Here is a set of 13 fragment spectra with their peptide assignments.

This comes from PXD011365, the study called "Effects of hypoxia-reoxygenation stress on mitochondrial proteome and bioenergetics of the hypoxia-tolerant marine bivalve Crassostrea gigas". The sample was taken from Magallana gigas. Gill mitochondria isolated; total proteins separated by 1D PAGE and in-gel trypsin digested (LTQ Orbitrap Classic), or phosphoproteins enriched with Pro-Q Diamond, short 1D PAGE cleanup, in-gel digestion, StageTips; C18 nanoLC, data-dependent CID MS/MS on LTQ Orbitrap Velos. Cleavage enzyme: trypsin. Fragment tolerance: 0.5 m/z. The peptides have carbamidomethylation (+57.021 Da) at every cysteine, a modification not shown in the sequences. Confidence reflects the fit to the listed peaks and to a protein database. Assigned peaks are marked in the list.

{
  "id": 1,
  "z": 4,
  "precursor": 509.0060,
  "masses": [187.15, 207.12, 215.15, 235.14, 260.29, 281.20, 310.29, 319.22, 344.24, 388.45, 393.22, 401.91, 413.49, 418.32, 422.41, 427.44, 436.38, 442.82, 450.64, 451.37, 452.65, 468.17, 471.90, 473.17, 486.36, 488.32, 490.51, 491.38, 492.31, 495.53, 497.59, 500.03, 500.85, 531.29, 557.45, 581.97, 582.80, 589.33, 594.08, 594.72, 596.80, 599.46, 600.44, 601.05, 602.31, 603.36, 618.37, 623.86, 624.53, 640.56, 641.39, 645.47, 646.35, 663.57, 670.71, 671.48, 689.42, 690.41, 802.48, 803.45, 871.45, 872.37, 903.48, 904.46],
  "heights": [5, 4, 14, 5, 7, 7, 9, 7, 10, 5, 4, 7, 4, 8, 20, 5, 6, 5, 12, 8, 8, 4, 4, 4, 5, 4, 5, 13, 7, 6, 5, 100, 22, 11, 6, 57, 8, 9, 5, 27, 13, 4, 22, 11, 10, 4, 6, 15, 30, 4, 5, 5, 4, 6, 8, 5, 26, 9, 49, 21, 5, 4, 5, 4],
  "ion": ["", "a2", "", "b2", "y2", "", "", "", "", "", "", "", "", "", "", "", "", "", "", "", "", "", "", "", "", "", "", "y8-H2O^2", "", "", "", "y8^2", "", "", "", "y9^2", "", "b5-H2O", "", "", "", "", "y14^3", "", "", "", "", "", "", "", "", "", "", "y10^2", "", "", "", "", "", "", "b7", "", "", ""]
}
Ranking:
1. YAEKDTYYVFNHLEIK	high
Bonds covered: 5 of 15

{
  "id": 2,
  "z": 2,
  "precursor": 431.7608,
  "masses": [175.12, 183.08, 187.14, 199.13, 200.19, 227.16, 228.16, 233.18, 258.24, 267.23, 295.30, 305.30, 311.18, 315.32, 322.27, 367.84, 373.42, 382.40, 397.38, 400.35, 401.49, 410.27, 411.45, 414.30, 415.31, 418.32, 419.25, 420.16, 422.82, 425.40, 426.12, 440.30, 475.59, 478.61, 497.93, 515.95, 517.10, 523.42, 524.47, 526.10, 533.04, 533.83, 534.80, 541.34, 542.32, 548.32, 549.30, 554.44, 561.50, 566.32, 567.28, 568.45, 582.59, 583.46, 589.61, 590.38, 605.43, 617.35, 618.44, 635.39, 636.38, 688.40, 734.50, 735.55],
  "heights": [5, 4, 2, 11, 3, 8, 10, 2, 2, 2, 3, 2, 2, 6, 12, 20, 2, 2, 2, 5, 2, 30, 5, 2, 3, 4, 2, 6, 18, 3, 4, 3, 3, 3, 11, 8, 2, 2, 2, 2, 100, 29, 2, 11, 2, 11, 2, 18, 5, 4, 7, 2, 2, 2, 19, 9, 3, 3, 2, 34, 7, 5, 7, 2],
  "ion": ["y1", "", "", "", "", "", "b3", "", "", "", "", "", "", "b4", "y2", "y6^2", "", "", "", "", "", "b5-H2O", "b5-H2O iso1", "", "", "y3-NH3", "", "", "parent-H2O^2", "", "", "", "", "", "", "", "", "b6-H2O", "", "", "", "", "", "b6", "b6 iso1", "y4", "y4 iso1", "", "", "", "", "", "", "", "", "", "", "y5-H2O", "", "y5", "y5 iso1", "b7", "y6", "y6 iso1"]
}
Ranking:
1. GAVSIIFR	high
Bonds covered: 5 of 7

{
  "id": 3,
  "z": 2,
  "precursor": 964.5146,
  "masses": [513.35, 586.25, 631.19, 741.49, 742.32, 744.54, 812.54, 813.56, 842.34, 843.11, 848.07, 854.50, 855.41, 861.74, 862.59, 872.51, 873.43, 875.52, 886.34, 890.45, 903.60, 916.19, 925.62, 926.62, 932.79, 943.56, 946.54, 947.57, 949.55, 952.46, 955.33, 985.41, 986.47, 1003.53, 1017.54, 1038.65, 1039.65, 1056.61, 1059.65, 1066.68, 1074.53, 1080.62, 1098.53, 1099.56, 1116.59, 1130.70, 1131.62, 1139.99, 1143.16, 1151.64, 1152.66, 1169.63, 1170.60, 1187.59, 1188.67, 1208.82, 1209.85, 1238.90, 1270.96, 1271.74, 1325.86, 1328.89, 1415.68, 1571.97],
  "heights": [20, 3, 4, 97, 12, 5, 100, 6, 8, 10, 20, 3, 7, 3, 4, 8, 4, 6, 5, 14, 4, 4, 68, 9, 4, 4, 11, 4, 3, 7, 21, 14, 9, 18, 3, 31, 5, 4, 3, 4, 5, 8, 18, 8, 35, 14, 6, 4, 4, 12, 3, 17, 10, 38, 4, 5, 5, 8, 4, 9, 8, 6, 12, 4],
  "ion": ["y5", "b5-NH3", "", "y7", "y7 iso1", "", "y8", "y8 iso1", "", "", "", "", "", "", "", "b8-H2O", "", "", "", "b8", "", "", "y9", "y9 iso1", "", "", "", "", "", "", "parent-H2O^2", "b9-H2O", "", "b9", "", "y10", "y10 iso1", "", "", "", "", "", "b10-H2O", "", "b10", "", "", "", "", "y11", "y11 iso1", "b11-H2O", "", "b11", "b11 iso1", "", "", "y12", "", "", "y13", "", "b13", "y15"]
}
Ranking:
1. QEVDMSSLILAPMPGVLK	high
Bonds covered: 9 of 17

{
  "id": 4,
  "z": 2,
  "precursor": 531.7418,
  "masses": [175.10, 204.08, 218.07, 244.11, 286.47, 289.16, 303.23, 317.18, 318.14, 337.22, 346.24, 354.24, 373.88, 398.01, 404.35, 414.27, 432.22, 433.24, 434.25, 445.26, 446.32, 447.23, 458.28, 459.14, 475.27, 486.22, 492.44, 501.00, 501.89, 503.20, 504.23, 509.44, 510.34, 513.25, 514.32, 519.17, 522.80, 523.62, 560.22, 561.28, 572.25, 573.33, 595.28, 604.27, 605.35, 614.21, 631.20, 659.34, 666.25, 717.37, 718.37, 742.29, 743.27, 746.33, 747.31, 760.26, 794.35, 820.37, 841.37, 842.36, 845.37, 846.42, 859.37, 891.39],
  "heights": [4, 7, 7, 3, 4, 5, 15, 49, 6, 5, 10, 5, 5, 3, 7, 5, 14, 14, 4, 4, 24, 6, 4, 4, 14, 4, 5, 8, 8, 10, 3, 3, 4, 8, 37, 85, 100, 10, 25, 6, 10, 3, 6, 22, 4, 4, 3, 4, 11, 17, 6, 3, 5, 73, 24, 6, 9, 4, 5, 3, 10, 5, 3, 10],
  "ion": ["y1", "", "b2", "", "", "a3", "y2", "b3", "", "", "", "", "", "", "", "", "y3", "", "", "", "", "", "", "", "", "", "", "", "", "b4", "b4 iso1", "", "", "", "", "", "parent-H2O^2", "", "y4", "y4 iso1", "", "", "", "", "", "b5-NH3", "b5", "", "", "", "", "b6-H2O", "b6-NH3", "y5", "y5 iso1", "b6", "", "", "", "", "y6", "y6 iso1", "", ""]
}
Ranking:
1. CGVWQEQR	high
Bonds covered: 6 of 7

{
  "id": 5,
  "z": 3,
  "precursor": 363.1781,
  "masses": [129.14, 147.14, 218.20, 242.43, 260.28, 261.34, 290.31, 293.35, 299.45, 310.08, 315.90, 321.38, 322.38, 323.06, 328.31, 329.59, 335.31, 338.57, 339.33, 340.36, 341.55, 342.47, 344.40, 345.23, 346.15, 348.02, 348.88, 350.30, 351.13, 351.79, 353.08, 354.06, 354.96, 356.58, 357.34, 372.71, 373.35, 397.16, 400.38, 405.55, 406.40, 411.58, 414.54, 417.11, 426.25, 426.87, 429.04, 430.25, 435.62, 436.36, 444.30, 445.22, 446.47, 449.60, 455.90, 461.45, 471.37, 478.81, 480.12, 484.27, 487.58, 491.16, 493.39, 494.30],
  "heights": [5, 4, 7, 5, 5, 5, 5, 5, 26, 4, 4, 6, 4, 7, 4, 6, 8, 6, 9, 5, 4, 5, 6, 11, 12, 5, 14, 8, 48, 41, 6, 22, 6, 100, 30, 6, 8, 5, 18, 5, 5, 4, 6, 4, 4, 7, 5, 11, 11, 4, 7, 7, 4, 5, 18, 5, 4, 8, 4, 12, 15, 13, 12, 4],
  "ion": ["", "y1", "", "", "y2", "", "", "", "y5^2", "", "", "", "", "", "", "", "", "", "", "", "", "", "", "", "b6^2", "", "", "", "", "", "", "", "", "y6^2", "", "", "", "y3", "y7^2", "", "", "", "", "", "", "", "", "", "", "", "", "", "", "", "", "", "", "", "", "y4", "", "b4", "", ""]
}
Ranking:
1. CQSDLSHLK	high
Bonds covered: 7 of 8

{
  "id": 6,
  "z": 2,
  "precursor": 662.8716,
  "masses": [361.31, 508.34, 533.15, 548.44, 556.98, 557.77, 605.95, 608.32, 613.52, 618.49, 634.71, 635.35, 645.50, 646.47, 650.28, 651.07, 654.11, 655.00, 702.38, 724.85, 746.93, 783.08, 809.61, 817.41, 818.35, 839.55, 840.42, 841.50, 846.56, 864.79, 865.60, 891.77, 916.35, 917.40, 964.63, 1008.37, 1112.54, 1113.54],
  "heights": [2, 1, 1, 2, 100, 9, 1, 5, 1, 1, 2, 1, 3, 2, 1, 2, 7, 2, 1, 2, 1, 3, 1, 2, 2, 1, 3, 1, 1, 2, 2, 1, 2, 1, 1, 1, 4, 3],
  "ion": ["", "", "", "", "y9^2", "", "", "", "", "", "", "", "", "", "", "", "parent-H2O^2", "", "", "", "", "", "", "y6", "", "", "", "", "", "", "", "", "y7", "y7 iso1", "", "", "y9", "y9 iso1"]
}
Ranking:
1. VLPVVDNNIWR	high
Bonds covered: 3 of 10
Protein's organism: Magallana gigas

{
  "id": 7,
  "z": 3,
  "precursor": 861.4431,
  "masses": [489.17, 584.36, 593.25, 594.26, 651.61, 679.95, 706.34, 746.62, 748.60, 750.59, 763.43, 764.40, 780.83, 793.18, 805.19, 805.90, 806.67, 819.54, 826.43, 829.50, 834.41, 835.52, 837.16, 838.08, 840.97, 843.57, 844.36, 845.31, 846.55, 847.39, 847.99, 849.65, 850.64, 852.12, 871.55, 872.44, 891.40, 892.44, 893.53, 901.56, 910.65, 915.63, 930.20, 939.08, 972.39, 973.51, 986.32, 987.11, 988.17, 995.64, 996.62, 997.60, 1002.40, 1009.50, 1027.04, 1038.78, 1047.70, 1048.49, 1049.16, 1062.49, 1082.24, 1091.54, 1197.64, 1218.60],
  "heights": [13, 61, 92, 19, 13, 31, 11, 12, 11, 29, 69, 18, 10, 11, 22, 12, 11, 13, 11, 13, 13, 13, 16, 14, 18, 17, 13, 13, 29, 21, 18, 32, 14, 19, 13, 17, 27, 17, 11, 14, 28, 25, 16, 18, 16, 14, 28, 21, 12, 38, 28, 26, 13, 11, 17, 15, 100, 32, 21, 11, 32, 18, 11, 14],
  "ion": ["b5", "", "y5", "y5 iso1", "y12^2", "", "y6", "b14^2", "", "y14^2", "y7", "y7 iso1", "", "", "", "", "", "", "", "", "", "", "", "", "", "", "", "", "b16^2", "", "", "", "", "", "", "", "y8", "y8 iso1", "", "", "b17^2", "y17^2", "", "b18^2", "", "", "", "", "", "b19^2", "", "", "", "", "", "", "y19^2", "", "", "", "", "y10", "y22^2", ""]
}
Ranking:
1. TSSNVTYDSKPTPISLQGLPSYAR	fairly high
Bonds covered: 10 of 23

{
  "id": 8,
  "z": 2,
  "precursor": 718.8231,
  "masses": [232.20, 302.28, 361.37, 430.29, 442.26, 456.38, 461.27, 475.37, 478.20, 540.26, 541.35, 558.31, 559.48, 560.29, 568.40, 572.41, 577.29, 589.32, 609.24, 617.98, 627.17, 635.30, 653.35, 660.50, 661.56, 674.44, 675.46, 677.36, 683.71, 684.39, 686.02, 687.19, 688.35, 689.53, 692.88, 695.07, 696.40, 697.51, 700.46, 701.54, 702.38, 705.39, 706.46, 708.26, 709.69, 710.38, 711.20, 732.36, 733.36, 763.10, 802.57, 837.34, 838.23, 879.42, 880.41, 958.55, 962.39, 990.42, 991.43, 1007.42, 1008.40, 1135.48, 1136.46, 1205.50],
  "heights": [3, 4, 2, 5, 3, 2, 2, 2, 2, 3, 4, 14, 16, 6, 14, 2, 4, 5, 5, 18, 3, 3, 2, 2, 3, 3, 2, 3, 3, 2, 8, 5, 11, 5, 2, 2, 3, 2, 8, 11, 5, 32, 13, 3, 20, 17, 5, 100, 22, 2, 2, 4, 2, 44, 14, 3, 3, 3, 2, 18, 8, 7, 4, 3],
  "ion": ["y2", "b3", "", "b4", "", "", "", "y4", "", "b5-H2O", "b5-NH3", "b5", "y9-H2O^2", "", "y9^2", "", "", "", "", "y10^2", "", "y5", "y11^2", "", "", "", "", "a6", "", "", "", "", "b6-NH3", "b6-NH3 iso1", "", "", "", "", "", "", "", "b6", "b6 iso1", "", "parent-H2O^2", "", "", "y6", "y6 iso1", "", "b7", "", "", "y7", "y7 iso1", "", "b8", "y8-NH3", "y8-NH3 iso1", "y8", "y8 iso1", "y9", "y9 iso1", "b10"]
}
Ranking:
1. MAVQQFPCNEGR	high
Bonds covered: 9 of 11

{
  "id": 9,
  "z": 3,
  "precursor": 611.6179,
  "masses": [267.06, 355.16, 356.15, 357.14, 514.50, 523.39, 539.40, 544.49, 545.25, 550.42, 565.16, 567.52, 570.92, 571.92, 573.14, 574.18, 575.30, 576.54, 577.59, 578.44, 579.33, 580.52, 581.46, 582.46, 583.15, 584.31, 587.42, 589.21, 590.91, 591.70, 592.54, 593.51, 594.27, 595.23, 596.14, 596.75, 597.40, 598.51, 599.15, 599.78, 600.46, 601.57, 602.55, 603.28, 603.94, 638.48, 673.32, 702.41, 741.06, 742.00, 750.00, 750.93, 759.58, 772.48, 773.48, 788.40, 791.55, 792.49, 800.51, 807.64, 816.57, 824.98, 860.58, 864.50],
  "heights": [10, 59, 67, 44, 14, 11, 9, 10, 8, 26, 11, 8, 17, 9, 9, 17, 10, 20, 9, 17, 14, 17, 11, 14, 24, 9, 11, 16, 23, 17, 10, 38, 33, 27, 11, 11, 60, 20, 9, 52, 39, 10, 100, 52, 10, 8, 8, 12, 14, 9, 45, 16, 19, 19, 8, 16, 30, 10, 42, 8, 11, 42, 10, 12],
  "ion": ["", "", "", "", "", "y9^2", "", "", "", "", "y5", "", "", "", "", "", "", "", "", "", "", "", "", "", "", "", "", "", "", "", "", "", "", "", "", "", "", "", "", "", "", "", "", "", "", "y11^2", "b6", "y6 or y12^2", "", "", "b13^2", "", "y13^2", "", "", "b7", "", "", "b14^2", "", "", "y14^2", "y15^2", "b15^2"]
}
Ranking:
1. LAMNKDDQSQHTETKS	high
Bonds covered: 10 of 15

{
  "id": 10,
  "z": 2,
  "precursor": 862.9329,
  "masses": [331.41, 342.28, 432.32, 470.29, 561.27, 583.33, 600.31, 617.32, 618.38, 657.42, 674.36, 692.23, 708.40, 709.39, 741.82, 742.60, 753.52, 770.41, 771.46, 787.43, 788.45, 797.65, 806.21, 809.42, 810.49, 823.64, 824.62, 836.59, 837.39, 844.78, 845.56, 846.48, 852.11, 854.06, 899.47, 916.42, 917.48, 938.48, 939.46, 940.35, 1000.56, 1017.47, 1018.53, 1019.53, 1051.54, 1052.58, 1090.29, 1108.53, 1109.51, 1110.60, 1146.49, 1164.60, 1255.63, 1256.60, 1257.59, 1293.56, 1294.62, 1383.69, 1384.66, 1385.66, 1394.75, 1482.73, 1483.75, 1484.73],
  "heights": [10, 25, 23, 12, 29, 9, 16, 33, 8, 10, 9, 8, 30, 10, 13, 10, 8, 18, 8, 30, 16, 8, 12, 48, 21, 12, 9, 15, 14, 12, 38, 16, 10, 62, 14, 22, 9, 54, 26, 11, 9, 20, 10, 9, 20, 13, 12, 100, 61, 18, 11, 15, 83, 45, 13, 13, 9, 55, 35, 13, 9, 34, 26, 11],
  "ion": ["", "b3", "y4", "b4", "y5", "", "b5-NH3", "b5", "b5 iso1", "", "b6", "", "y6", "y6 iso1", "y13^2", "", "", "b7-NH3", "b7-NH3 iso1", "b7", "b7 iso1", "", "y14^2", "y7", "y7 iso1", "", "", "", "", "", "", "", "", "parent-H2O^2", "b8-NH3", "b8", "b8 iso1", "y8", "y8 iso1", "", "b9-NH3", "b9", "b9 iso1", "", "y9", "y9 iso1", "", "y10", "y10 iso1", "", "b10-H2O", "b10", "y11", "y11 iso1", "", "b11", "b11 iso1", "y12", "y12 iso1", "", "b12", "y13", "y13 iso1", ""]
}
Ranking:
1. NQVQFGLETFETGVR	high
Bonds covered: 12 of 14

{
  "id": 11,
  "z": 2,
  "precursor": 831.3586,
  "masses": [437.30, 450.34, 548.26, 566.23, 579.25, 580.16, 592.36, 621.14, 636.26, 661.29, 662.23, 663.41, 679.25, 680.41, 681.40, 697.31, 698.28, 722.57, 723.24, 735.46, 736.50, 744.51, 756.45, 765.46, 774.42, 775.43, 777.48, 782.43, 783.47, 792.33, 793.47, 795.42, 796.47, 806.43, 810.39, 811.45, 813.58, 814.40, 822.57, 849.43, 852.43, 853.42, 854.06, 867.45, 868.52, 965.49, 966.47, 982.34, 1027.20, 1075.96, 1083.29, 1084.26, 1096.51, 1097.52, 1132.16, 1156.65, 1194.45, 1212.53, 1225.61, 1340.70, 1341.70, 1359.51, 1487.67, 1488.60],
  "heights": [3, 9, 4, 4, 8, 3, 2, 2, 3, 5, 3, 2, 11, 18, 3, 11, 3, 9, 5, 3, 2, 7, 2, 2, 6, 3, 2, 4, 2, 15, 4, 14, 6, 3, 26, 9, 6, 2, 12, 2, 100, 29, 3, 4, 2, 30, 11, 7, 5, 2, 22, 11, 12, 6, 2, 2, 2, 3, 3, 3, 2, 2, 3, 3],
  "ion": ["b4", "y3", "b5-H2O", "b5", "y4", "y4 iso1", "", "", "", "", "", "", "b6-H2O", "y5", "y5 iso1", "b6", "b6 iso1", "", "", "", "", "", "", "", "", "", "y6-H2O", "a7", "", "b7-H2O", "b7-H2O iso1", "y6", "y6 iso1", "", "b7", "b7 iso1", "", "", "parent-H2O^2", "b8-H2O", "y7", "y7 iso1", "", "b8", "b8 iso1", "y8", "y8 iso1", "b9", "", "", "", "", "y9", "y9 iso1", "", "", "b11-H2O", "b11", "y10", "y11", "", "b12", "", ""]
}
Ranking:
1. SSFDEMIGDTEFQR	high
Bonds covered: 10 of 13

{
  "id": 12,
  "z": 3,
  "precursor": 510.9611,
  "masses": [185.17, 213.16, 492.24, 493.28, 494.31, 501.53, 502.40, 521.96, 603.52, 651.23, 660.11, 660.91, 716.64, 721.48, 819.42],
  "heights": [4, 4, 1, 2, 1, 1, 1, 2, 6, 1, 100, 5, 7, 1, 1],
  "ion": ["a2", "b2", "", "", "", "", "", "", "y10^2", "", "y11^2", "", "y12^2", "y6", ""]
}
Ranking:
1. VILYHALENLFAK	fairly high
Bonds covered: 4 of 12
Protein's organism: Magallana gigas

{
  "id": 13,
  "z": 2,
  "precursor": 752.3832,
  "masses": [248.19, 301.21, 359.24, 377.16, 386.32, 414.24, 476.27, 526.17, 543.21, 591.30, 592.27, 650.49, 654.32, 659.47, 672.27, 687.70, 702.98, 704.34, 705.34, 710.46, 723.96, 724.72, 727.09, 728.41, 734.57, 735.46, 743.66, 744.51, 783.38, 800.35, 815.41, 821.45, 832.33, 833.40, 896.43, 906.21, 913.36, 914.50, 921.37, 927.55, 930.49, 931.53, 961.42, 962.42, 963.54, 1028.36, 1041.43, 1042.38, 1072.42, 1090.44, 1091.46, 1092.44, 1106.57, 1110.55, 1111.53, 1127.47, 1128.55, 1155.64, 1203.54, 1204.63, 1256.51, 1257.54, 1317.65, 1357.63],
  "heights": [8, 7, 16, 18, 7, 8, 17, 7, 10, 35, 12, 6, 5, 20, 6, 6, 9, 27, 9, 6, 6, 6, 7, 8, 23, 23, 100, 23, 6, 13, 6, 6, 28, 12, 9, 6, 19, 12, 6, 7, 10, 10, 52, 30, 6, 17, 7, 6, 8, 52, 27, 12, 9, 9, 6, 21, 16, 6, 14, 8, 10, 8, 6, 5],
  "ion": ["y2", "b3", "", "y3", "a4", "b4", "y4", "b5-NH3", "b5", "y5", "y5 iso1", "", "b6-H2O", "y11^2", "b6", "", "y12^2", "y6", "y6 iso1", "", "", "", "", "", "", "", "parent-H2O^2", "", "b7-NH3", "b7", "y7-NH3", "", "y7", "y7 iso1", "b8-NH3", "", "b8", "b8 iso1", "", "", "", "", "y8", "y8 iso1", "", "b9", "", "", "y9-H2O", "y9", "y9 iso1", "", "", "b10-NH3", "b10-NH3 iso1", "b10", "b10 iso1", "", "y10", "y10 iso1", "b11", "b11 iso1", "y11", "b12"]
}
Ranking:
1. VSNLEEQLDVETK	high
Bonds covered: 12 of 12